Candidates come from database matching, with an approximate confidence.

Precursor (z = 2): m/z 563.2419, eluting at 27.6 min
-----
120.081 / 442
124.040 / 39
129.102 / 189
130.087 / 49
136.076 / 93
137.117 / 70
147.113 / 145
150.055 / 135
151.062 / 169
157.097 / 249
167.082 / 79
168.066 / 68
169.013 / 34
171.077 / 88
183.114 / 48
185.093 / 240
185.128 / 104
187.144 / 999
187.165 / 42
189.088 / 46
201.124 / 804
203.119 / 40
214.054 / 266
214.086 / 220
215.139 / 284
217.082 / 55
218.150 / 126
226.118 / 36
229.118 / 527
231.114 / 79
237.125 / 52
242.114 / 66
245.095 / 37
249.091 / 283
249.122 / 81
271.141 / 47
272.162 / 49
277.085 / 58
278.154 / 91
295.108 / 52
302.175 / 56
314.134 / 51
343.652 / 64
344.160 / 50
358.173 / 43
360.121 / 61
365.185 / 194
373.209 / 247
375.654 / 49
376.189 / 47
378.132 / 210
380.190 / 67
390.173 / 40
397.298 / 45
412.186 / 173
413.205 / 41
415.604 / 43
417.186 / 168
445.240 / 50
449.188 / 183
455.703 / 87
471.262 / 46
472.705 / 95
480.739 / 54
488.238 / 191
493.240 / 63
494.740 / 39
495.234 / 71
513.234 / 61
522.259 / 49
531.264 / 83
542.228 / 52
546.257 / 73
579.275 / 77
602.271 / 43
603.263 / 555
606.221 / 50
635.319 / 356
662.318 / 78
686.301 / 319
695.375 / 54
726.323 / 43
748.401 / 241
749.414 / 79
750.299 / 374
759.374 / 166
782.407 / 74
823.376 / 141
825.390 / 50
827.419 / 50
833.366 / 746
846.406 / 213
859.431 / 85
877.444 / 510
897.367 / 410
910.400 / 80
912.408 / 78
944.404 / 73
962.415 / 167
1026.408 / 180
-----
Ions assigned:
* 185.128 = y1+
* 272.162 = y2+
* 373.209 = y3+
* 488.238 = y4+
* 603.263 = y5+
* 750.299 = y6+
* 375.654 = y6++
* 897.367 = y7+
* 449.188 = y7++
* 1026.408 = y8+
* 229.118 = b2+
* 376.189 = b3+
* 686.301 = y6-CH4SO+
* 343.652 = y6-CH4SO++
* 833.366 = y7-CH4SO+
* 417.186 = y7-CH4SO++
* 962.415 = y8-CH4SO+
* 358.173 = b3-H2O+
* 201.124 = a2+
* 120.081 = F immonium
Best match: VEFM(+15.99)DDTSR(+10.01)
Confidence: confident, 99%
Runners-up: none in contention
Calculated mass: 1124.4684 Da
Explained intensity: 39%
Cleavages seen: 8 of 8
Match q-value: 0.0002
Species: Homo sapiens
Precursor neutral mass: 1124.469 Da
Order not fixed by the main ion series: none

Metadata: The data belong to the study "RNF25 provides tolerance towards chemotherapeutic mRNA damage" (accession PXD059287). Species: Homo sapiens. Experimental condition: strain: HAP1; material: cells; dose: 5 µM; time: 4 hours; extract: diGly (ubiquitin remnant) peptide enrichment. Proteins were subjected to digestion with trypsin. Precursors were fragmented using HCD; instrument: Q Exactive Plus.